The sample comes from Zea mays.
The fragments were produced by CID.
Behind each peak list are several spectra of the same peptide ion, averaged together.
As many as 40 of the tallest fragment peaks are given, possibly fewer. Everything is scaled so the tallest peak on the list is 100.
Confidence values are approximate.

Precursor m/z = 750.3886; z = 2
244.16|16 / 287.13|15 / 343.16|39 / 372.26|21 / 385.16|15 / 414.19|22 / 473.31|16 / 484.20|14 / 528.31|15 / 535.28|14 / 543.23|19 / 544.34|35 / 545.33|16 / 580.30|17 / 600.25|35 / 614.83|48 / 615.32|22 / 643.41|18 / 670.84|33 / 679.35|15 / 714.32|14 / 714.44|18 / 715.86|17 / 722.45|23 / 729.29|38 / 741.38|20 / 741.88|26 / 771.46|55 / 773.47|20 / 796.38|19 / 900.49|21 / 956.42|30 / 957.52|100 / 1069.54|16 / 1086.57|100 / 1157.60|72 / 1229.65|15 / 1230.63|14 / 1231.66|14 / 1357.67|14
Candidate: AAEAAEGEGAVATKPK (confident)
Modifications: none | Formula: C63H106N18O24 | Matched intensity: 80% | Residues the ladder does not order: P15-K16
Assignments: 244.16: y2; 343.16: b4; 372.26: y3; 414.19: b5; 473.31: y4; 535.28: y11-NH3 2+; 543.23: b6; 544.34: y5; 545.33: y5 isotope; 600.25: b7; 614.83: y13 2+; 615.32: y13 2+ isotope; 643.41: y6; 670.84: y14-NH3 2+; 679.35: y14 2+; 714.44: y7; 729.29: b8; 741.38: p-H2O 2+; 741.88: p-H2O 2+ isotope; 771.46: y8; 900.49: y9; 956.42: b11; 957.52: y10; 1069.54: y11-NH3; 1086.57: y11; 1157.60: y12; 1357.67: y14